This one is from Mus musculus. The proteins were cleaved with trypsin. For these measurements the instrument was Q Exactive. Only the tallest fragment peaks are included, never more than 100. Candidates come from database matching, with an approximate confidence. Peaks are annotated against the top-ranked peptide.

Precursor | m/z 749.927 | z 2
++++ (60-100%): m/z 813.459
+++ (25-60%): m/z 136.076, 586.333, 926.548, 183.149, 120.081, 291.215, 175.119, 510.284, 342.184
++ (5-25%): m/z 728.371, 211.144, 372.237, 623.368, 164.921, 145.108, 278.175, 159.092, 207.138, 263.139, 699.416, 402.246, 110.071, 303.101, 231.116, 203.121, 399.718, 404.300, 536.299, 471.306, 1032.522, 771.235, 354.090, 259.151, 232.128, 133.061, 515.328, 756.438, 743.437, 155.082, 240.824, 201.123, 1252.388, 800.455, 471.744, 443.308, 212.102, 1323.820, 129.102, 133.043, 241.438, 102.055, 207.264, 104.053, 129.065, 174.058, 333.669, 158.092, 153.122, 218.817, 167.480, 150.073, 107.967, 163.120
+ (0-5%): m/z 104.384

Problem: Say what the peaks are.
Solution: 104.053: immonium M, 133.061: y1, 145.108: intact tag, 232.128: y2, 259.151: b1, 342.184: internal PIM, 372.237: b2, 443.308: a3, 471.306: b3, 586.333: b4, 699.416: b5, 756.438: b6, 813.459: b7, 926.548: b8

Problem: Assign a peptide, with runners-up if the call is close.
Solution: [+144.1021]-NIVDLGGLPIMVN
Match probability: 0.99

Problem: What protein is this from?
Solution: Outer dynein arm-docking complex subunit 2 (Odad2, B2RY50), residues 523 to 535.

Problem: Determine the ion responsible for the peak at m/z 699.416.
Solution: Ion b5 is the peak at m/z 699.416: the first 5 residues (NIVDL), charge 1+.

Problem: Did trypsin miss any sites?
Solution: No missed sites.

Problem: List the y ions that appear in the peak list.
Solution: y1 and y2.